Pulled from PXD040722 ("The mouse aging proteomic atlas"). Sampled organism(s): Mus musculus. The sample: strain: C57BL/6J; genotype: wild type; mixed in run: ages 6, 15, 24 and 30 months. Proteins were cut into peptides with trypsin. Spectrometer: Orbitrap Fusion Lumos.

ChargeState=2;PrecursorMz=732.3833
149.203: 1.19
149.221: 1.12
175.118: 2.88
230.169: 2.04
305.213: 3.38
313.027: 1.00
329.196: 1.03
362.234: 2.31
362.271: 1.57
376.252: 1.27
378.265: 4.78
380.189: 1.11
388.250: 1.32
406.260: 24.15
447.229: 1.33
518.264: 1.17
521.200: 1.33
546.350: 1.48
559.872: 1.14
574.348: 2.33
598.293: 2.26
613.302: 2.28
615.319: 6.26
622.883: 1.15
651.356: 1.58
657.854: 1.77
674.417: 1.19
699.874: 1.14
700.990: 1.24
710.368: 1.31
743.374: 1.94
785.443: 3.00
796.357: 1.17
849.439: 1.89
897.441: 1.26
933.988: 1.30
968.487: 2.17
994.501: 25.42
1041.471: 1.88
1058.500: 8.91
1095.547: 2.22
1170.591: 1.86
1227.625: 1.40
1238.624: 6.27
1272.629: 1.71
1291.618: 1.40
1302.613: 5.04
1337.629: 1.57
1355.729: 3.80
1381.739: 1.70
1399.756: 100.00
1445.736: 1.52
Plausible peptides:
1) (+304.21)-TPAM(+15.99)QPAGSAGR [0.99]
Theoretical neutral mass: 1462.7523 Da
Precursor error: -0.2 ppm
Share of listed intensity explained: 36%
Neutral mass: 1462.752 Da
Order taken from the database: P2-A3, G8-G11
Peaks accounted for:
y11-CH4SO	994.501
b1	406.260
y11	1058.500
y7	615.319
a1	378.265
tag ion	305.213
b5-CH4SO	785.443
y1	175.118
b3	574.348
y7-NH3	598.293
y8	743.374
b5	849.439
y11-NH3	1041.471
a3	546.350
y5	447.229
y6	518.264